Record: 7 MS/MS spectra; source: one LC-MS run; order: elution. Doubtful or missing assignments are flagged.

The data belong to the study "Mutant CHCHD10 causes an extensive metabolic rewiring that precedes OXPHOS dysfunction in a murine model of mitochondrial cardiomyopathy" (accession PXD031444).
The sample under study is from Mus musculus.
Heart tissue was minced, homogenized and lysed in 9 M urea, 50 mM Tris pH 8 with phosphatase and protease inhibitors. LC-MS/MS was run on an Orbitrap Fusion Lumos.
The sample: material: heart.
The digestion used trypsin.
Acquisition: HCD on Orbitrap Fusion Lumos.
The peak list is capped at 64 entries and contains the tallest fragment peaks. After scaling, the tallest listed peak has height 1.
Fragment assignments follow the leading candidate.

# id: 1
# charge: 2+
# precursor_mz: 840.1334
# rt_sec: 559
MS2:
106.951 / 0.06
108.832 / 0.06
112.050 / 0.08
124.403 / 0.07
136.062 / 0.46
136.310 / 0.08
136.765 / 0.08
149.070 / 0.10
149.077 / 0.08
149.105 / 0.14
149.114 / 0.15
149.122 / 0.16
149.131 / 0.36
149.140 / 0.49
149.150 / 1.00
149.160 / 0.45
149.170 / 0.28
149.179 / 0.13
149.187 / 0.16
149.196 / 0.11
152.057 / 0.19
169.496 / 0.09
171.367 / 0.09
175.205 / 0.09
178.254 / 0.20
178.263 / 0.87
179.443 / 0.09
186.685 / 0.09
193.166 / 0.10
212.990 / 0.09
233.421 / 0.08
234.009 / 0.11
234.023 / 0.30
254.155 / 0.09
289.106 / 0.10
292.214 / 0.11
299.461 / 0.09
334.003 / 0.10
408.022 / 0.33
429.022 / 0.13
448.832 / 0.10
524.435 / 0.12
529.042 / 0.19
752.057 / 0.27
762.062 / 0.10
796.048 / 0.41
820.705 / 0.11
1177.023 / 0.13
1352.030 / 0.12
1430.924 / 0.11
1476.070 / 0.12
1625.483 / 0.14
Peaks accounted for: none made
Best match: unidentified
Neutral mass: 1678.252 Da

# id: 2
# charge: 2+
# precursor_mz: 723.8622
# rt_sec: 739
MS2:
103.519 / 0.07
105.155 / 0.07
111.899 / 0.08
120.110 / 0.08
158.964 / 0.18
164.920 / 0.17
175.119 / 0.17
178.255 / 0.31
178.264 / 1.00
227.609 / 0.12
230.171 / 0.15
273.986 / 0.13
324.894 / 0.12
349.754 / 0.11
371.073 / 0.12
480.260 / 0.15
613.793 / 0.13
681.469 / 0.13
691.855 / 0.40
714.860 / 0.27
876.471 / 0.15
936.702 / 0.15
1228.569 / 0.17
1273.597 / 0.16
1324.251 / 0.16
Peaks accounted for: none made
Best match: unknown
Neutral mass: 1445.710 Da

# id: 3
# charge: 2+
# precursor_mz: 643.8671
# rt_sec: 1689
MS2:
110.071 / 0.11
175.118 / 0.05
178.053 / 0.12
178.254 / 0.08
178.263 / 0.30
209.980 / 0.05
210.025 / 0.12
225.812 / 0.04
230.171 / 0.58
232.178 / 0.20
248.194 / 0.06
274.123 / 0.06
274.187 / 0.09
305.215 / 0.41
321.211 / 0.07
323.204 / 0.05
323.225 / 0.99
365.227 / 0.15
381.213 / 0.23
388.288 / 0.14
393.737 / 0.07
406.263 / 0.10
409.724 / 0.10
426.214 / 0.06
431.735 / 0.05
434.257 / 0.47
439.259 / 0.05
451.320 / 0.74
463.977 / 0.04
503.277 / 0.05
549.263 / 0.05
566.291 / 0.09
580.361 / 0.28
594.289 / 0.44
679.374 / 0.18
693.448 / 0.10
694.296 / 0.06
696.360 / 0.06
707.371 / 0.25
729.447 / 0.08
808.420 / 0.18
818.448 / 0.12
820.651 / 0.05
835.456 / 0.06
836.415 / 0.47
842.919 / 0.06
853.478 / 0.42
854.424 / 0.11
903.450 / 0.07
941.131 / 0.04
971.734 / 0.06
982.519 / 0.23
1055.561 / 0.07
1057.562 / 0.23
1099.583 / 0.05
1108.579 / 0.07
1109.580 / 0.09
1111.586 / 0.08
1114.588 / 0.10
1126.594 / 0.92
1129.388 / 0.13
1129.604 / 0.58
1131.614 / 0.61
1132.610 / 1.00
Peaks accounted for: none made
Best match: no confident match
Neutral mass: 1285.720 Da

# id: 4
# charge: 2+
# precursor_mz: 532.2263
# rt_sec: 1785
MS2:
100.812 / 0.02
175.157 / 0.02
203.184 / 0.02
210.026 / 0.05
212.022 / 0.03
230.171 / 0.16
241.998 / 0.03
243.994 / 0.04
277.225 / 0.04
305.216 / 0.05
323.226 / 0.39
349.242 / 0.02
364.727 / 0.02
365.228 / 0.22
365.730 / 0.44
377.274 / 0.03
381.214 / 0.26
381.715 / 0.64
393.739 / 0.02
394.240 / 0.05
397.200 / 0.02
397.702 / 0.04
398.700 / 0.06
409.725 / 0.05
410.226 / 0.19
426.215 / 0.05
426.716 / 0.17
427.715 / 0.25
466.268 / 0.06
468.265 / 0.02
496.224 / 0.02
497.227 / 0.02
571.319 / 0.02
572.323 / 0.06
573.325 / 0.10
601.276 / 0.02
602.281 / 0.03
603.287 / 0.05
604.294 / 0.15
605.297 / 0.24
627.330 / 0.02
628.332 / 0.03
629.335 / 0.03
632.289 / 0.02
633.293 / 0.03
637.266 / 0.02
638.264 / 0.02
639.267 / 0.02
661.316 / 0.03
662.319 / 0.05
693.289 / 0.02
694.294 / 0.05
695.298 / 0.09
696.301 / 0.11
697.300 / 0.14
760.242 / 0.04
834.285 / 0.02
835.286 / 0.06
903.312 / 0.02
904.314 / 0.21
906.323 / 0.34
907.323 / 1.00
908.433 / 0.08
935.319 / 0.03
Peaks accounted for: none made
Best match: no confident match
Neutral mass: 1062.438 Da

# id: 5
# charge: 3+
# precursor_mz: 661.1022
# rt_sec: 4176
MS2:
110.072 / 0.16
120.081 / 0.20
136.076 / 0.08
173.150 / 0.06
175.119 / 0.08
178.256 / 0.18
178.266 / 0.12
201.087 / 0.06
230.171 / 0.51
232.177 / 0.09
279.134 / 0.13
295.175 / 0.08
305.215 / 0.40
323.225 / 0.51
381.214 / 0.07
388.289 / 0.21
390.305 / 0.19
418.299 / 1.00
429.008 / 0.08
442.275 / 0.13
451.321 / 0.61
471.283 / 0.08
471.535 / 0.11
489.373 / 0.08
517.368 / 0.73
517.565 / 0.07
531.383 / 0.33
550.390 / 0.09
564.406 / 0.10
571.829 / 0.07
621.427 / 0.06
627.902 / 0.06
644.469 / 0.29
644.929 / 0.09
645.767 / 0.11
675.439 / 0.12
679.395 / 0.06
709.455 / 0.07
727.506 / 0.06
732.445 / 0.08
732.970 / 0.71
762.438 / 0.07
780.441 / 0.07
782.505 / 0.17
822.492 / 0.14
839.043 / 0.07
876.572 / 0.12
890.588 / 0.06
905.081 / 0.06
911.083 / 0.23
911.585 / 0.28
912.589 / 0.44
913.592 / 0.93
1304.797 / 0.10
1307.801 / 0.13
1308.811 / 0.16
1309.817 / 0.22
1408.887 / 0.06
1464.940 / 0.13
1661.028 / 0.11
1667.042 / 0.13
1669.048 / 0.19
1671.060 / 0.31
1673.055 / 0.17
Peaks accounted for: none made
Best match: not identified
Neutral mass: 1980.285 Da

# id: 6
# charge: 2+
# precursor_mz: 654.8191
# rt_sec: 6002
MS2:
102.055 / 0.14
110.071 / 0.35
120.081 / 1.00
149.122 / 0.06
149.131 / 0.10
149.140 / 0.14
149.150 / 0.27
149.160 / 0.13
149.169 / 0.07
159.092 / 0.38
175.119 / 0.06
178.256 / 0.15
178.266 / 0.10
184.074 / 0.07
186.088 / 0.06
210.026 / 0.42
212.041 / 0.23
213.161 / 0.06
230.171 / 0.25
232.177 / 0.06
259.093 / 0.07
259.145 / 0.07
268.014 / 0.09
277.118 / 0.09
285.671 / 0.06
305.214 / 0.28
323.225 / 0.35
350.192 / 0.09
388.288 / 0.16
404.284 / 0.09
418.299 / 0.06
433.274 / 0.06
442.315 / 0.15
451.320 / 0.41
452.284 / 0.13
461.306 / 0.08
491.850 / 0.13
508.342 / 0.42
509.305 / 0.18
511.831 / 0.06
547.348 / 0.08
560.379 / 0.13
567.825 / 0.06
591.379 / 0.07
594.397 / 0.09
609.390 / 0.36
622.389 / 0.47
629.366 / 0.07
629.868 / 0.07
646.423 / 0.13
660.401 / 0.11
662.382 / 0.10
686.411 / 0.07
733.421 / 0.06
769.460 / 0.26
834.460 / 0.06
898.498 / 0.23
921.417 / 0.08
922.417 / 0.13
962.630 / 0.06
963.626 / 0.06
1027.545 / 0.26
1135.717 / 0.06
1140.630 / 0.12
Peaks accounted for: none made
Best match: unidentified
Neutral mass: 1307.624 Da

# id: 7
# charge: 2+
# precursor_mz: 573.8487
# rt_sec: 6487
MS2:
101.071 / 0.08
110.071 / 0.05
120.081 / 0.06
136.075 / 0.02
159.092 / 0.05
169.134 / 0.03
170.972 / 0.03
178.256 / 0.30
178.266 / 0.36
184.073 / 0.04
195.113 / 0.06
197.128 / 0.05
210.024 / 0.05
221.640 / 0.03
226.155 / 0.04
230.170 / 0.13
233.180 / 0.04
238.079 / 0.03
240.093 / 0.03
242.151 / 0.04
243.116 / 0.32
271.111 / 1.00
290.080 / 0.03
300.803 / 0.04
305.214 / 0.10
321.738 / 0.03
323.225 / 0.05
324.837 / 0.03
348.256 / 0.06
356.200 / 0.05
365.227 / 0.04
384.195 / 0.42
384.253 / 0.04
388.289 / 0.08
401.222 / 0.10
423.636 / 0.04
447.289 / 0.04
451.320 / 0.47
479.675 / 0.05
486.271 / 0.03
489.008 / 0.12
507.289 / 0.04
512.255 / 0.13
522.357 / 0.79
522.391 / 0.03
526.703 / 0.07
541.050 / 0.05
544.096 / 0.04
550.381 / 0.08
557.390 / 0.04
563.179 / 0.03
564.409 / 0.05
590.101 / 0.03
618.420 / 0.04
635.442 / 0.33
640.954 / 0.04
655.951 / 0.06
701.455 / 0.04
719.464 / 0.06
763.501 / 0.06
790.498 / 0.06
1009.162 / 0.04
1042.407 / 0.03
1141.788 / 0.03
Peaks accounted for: none made
Best match: none found
Neutral mass: 1145.683 Da